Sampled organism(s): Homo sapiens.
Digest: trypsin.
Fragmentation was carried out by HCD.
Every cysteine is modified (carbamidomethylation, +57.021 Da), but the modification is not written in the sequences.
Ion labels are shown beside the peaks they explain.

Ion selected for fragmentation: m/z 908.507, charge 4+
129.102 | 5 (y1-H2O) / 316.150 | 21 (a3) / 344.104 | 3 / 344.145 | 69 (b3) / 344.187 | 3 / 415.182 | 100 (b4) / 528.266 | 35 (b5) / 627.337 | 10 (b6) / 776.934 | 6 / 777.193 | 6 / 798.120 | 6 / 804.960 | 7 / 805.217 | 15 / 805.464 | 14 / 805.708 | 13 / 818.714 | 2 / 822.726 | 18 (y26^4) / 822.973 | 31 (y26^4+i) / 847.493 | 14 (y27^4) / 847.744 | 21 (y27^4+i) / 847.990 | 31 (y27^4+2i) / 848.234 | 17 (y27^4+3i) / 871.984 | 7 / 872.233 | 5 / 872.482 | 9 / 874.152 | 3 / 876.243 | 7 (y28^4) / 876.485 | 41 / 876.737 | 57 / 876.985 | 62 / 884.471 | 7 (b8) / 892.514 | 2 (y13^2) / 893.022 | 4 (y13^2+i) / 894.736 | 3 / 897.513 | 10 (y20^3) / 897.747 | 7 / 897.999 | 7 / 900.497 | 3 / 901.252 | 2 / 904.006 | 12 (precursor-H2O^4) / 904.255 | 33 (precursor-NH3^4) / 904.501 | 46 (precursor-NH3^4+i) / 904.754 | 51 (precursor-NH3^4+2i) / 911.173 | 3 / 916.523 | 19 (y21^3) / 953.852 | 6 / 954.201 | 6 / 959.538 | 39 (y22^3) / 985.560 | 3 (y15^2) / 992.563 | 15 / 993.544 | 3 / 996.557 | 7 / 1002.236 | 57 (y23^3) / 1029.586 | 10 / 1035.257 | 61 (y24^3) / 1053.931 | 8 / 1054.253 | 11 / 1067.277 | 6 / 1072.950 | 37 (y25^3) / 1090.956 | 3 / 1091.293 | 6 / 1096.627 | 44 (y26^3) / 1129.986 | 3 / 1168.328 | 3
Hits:
#1 (ac)-SDVAIVKEGWLHKRGEYIKTWRPRYFLLK: 0.90
Modified residues: acetylation on the N-terminus
Calculated mass: 3629.9987 Da
Bonds covered: 11 of 28
From protein: RAC-alpha serine/threonine-protein kinase (AKT1, P31749)
Protein's organism: Homo sapiens
Neutral mass: 3629.999 Da
Residues whose order the peaks leave open: W10-R14, G15-E16, Y17-K29